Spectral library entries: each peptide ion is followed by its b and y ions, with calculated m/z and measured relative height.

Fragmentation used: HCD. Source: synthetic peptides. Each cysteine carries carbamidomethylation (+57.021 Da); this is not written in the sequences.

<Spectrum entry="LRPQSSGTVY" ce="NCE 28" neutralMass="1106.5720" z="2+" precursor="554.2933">
<mz_values>926.505 827.437 182.081 414.222 281.150 270.192 838.394 463.756 726.389 495.304 669.368 582.336 363.698 613.283 335.188</mz_values>
<intensity_values>100 95 85 30 25 22 17 16 13 8 7 7 2 2 1</intensity_values>
<assignment>"b9+" "b8+" "y1+" "b8++" "y2+" "b2+" "y8+" "b9++" "b7+" "b4+" "b6+" "b5+" "b7++" "y6+" "b6++"</assignment>
</Spectrum>

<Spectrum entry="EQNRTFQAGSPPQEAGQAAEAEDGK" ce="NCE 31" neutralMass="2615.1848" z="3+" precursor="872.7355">
<mz_values>749.344 1119.518 975.438 975.464 1046.475 790.358 204.134 519.241 904.427 719.321 1032.486 1175.517 700.818 319.161 448.204 776.369 147.113 648.284 785.866 1497.682 528.253 516.747 560.263 721.345</mz_values>
<intensity_values>100 66 26 26 17 16 13 12 12 11 10 10 9 8 7 7 6 6 5 5 5 5 4 4</intensity_values>
<assignment>"y15++" "b10+" "y10+" "b8+" "y11+" "y8+" "y2+" "y5+" "b7+" "y7+" "b9+" "y12+" "y14++" "y3+" "y4+" "b6+" "y1+" "y6+" "b14++" "y15+" "b4+" "b9++" "b10++" "b13++"</assignment>
</Spectrum>

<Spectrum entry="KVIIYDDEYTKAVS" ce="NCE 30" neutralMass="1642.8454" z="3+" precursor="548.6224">
<mz_values>106.050 454.339 505.298 668.361 341.255 847.456 720.374 976.499 617.402 404.250 732.429 1240.610 334.684 228.171 1139.562 205.118 797.404 769.909 912.431 684.856 1027.458 276.155 620.808 253.153</mz_values>
<intensity_values>100 90 89 60 59 53 46 44 31 31 29 20 18 17 14 13 9 7 6 5 4 2 2 2</intensity_values>
<assignment>"y1+" "b4+" "y5+" "y6+" "b3+" "b7+" "b12++" "b8+" "b5+" "y4+" "b6+" "b10+" "y6++" "b2+" "b9+" "y2+" "y7+" "b13++" "y8+" "b11++" "y9+" "y3+" "b10++" "y5++"</assignment>
</Spectrum>

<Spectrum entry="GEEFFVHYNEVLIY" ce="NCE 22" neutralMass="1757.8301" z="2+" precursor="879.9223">
<mz_values>1464.679 732.843 676.301 1351.595 295.165 626.767 789.385 1252.527 408.249 316.114 182.081 187.071</mz_values>
<intensity_values>100 80 57 55 45 22 22 21 7 7 7 4</intensity_values>
<assignment>"b12+" "b12++" "b11++" "b11+" "y2+" "b10++" "b13++" "b10+" "y3+" "b3+" "y1+" "b2+"</assignment>
</Spectrum>

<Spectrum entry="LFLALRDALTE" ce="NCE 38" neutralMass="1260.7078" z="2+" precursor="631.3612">
<mz_values>261.160 249.108 148.060 1001.563 888.479 900.530 1013.614 817.441 374.244 829.493 1148.631 704.357 445.281 714.466 1114.662 362.192 415.250 450.769 558.365 501.285</mz_values>
<intensity_values>100 83 64 55 34 19 16 15 12 9 9 8 4 2 2 1 1 1 1 1</intensity_values>
<assignment>"b2+" "y2+" "y1+" "y9+" "y8+" "b8+" "b9+" "y7+" "b3+" "b7+" "y10+" "y6+" "b4+" "b6+" "b10+" "y3+" "b7++" "b8++" "b5+" "y9++"</assignment>
</Spectrum>

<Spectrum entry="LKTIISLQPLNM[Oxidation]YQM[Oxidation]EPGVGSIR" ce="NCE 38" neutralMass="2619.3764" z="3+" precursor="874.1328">
<mz_values>685.399 175.119 343.203 432.257 814.442 961.477 456.318 588.346 1252.599 769.518 375.235 242.186 1089.536 569.402 288.203 531.325</mz_values>
<intensity_values>100 43 26 25 24 15 14 11 11 6 6 6 5 5 4 4</intensity_values>
<assignment>"y7+" "y1+" "y7++" "y4+" "y8+" "y9+" "b4+" "y6+" "y11+" "b7+" "y3+" "b2+" "y10+" "b5+" "y2+" "y5+"</assignment>
</Spectrum>

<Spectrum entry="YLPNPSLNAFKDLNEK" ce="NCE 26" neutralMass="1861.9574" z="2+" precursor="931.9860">
<mz_values>793.912 794.412 688.364 1375.722 277.155 850.454 1078.553 745.386 503.282 1586.817 618.309 746.404 1587.817 893.473 1191.637 276.155 488.250 964.510 1360.690 1489.765 147.113 672.335 390.198 1278.669</mz_values>
<intensity_values>100 54 16 9 3 3 3 2 2 2 2 1 1 1 1 1 1 1 1 1 1 1 1 1</intensity_values>
<assignment>"y14++" "b14++" "y12++" "y12+" "b2+" "y15++" "y9+" "y13++" "y4+" "y14+" "y5+" "y6+" "b14+" "y7+" "y10+" "y2+" "b4+" "y8+" "b12+" "y13+" "y1+" "b6+" "y3+" "y11+"</assignment>
</Spectrum>

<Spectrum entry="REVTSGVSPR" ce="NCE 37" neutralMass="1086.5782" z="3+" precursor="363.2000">
<mz_values>175.119 359.204 286.151 602.326 272.172 385.219 458.272 630.321 515.294 287.153</mz_values>
<intensity_values>100 64 62 38 33 29 27 27 19 6</intensity_values>
<assignment>"y1+" "y3+" "b2+" "y6+" "y2+" "b3+" "y4+" "b6+" "y5+" "b5++"</assignment>
</Spectrum>

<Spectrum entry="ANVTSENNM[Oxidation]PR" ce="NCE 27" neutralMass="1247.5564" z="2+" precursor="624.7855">
<mz_values>964.415 186.087 863.368 285.156 272.172 776.336 647.293 386.203 532.245 1063.484 482.711 533.250 419.207 432.187 977.399 602.278 589.267 473.235 830.364 716.321 175.119 1074.452 388.671 324.150 1177.527</mz_values>
<intensity_values>100 89 73 36 23 23 22 22 19 15 10 9 7 4 4 3 3 2 1 1 1 1 1 1 1</intensity_values>
<assignment>"y8+" "b2+" "y7+" "b3+" "y2+" "y6+" "y5+" "b4+" "y9++" "y9+" "y8++" "y4+" "y3+" "y7++" "b9+" "b6+" "y10++" "b5+" "b8+" "b7+" "y1+" "b10+" "y6++" "y5++" "y10+"</assignment>
</Spectrum>

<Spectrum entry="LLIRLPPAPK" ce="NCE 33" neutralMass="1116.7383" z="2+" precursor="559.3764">
<mz_values>874.587 244.166 147.113 609.445 509.308 891.577 353.752 496.361 227.175 446.292 412.255 778.493 402.279 502.834 706.497 437.797 622.392 305.226 1004.661 803.550 340.259 486.324</mz_values>
<intensity_values>100 89 15 14 12 12 11 10 9 4 4 3 3 3 3 2 2 2 2 1 1 1</intensity_values>
<assignment>"b8+" "y2+" "y1+" "b5+" "y5+" "y8+" "b6++" "b4+" "b2+" "y8++" "y4+" "y7+" "b7++" "y9++" "b6+" "b8++" "y6+" "b5++" "y9+" "b7+" "b3+" "b9++"</assignment>
</Spectrum>